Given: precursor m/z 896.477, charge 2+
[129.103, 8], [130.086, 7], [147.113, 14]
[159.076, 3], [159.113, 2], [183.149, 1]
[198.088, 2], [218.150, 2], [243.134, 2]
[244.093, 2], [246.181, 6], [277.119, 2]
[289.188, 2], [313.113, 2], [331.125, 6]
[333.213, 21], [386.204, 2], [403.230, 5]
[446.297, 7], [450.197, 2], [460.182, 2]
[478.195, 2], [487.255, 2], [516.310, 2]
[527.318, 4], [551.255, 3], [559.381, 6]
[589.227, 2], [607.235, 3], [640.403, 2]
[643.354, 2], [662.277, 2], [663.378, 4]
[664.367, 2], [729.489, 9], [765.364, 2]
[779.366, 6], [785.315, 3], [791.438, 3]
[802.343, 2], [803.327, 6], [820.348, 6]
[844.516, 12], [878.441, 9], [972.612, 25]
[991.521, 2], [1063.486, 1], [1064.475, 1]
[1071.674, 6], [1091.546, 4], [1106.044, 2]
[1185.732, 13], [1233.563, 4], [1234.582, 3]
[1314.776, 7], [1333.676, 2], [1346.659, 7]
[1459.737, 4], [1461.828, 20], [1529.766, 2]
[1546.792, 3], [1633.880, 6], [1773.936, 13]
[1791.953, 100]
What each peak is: 129.103 [y1-H2O], 130.086 [y1-NH3], 147.113 [y1], 159.076 [b2], 198.088 [b3-H2O], 244.093 [int EN], 246.181 [y2], 277.119 [int FE], 313.113 [b4-H2O], 331.125 [b4], 333.213 [y3], 446.297 [y4], 450.197 [a5], 460.182 [b5-H2O], 478.195 [b5], 559.381 [y5], 589.227 [b6-H2O], 607.235 [b6], 729.489 [y7], 802.343 [b8-H2O], 803.327 [b8-NH3], 820.348 [b8], 844.516 [y8], 972.612 [y9], 1071.674 [y10], 1185.732 [y11], 1233.563 [b12], 1314.776 [y12], 1346.659 [b13], 1459.737 [b14], 1461.828 [y13], 1529.766 [b15-NH3], 1546.792 [b15], 1633.880 [y15], 1791.953 [parent]
Match: GTGDFENVKDGLLISVK, probability 0.99
PTMs: none | Elemental formula: C79H130N20O27 | Explained intensity: 79% | Cleavages seen: 13 of 16 | Source protein: T9SS sorting signal type C domain-containing protein (SAMN05444388_1341, A0A1M5WDX0) | Position in protein: 378-394 | Species: Flavobacterium johnsoniae | Specificity: one end was not made by the enzyme | Order taken from the database: G1-T2, G3-D4, G11-L12

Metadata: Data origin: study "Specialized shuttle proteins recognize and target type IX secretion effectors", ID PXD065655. Species: Flavobacterium johnsoniae. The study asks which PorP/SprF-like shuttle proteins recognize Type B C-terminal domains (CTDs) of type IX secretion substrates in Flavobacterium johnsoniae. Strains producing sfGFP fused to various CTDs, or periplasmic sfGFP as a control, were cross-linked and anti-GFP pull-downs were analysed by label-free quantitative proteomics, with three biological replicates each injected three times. Recorded for this sample: strain: CJ1827 (streptomycin-resistant derivative of ATCC 17061); material: cell lysate; medium: Casitone Yeast Extract (CYE); extract: anti-GFP co-immunoprecipitation after DSSO cross-linking. Peptides were produced with trypsin as the protease. These spectra were measured on Q Exactive Plus. Charge deconvolution was applied to those fragments whose charge was readable.